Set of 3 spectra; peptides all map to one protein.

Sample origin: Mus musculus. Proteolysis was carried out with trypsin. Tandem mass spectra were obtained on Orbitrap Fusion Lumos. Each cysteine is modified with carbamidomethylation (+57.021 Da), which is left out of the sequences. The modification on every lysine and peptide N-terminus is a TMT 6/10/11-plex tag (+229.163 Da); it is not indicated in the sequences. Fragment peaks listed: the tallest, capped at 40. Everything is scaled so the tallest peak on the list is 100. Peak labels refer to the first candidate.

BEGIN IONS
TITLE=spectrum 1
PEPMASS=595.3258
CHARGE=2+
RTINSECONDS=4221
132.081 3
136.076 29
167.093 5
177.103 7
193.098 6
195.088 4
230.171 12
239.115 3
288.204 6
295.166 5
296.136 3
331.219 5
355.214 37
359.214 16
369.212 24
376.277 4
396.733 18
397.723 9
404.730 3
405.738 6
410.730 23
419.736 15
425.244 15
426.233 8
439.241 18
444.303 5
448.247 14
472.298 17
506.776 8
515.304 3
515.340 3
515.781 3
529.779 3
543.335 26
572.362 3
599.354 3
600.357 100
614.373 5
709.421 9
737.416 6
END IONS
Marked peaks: 136.076 = imm(Y), 167.093 = internal GH-CO, 195.088 = internal GH, 230.171 = cleaved tag, 239.115 = internal HT, 295.166 = y2, 296.136 = internal GHT, 331.219 = a1, 359.214 = b1, 369.212 = b5++, 410.730 = b6-H2O++, 419.736 = b6++, 439.241 = b7-H2O++, 444.303 = a2, 448.247 = b7++, 472.298 = b2, 515.340 = a3, 529.779 = b8++, 543.335 = b3, 572.362 = a4, 600.357 = b4, 709.421 = a5, 737.416 = b5
Possible identities:
1) ELAGHTGYL, high

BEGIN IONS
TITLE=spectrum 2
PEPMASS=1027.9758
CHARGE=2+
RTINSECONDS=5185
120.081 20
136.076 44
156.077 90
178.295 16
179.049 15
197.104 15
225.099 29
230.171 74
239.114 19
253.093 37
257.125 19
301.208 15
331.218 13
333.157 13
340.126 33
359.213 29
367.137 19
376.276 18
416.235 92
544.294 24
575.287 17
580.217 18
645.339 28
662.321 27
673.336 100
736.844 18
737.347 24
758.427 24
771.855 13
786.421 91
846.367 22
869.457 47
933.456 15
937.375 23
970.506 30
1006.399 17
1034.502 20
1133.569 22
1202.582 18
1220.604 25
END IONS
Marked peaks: 136.076 = imm(Y), 179.049 = y1, 230.171 = cleaved tag, 301.208 = b1, 340.126 = internal SHD, 367.137 = internal HDN, 416.235 = b2, 544.294 = b3, 645.339 = a4, 673.336 = b4, 758.427 = a5, 786.421 = b5, 869.457 = b6-CH4SO, 933.456 = b6, 970.506 = b7-CH4SO, 1034.502 = b7, 1133.569 = b8-CH4SO, 1220.604 = b9-CH4SO
Possible identities:
1) ADQELM(+15.99)TYSHDNIIC, high

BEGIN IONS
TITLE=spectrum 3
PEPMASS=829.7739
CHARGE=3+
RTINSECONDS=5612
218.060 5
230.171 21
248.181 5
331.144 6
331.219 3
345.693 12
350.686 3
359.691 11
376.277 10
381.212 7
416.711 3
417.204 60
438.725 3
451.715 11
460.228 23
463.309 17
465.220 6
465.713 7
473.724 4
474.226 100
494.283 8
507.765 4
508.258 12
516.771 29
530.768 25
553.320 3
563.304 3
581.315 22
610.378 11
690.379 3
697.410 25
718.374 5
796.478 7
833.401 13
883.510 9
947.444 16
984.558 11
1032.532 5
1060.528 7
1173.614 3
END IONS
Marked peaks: 218.060 = internal CG, 230.171 = cleaved tag, 331.144 = internal ICG, 331.219 = b1, 350.686 = b4-H2O++, 359.691 = b4++, 376.277 = y1, 417.204 = b5++, 463.309 = y2, 465.220 = b6-H2O++, 465.713 = b6-NH3++, 474.226 = b6++, 494.283 = b2, 530.768 = b7++, 553.320 = a3, 563.304 = b3-H2O, 581.315 = b3, 610.378 = y3, 690.379 = a4, 697.410 = y4, 718.374 = b4, 796.478 = y5, 833.401 = b5, 883.510 = y6, 947.444 = b6, 984.558 = y7, 1032.532 = a7, 1060.528 = b7, 1173.614 = b8
Possible identities:
1) TYSHDNIICGITSVSFSK, high

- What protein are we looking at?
  Guanine nucleotide-binding protein G(I)/G(S)/G(T) subunit beta-1 (Gnb1, P62874).

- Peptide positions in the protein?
  ELAGHTGYL (138-146), ADQELMTYSHDNIIC (257-271), TYSHDNIICGITSVSFSK (263-280).

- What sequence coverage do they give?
  Coverage: 33 of 340 residues, 10%.